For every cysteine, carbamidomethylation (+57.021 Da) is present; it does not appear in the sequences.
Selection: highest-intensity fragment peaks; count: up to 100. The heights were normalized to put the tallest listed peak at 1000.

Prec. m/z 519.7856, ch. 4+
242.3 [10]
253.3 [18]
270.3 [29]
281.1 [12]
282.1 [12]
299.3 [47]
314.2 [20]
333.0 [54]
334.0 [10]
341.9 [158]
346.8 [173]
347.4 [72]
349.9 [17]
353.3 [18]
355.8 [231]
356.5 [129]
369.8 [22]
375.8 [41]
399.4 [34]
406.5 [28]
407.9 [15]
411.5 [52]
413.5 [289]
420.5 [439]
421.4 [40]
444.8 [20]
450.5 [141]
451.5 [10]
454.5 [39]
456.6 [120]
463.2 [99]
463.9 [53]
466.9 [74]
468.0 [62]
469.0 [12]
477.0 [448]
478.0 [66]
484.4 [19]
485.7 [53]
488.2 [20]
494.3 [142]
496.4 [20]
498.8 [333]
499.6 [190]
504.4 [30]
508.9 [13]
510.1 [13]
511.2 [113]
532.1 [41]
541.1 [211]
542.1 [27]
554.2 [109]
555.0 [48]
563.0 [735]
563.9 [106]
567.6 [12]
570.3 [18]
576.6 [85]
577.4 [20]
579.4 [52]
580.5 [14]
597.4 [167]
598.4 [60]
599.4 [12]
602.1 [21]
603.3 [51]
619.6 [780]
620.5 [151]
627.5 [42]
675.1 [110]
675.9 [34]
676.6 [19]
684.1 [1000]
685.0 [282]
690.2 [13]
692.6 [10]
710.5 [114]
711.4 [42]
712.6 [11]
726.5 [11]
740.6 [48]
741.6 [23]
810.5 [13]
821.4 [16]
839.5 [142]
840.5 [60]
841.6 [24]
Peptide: IRPETLELQAQVAESVHR, confident, 99%
PTMs: none | Chemical formula: C89H150N28O29 | Bonds covered: 9 of 17 | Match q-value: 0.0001 | Protein's organism: Eubacterium limosum | Order not shown by the fragments: I1-R2, P3-E4, Q11-A13, E14-R18
Fragment ions: {"y12²⁺": 684.1, "y11²⁺": 619.6, "y10²⁺": 563.0, "b8²⁺": 477.0, "b7²⁺": 420.5, "y9²⁺": 498.8, "y11³⁺": 413.5, "b6²⁺": 355.8, "b9²⁺": 541.1, "b5": 597.4, "y13³⁺": 494.3, "b7": 839.5, "y12³⁺": 456.6, "b6": 710.5, "y12-H2O²⁺": 675.1, "y8²⁺": 463.2, "b10²⁺": 576.6, "b5 iso1": 598.4, "b7 iso1": 840.5, "b5-H2O": 579.4, "y13²⁺": 740.6, "y5": 627.5, "b6 iso1": 711.4, "b2": 270.3, "b4": 496.4, "b5-H2O iso1": 580.5}

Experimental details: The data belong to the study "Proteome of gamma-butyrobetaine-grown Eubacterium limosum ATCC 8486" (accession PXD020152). Sample source (organism): Eubacterium limosum. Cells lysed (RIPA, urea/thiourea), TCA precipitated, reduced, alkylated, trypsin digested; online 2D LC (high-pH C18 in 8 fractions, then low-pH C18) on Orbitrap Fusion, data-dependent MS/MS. Proteins were cut into peptides with trypsin. The mass spectrometer was Orbitrap Fusion. Expect fragment mass errors of up to 0.5 m/z.